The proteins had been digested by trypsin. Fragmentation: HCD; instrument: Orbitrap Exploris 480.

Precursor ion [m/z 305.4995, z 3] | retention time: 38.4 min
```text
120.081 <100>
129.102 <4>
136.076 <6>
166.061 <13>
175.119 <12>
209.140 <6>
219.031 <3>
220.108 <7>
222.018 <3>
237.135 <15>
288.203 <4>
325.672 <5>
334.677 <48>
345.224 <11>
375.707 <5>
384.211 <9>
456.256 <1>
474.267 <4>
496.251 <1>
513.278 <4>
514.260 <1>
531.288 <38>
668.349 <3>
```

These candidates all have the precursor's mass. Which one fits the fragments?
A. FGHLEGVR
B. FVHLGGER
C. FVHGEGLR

C, peptide FVHGEGLR.

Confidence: 99%
Explained peaks: 175.119 [y(1)]; 288.203 [y(2)]; 345.224 [y(3)]; 474.267 [y(4)]; 531.288 [y(5)]; 668.349 [y(6)]; 334.677 [y(6)++]; 384.211 [y(7)++]; 456.256 [y(4)-H2O]; 513.278 [y(5)-H2O]; 514.260 [y(5)-NH3]; 325.672 [y(6)-H2O++]; 209.140 [VH-CO internal]; 237.135 [VH internal]; 120.081 [imm F]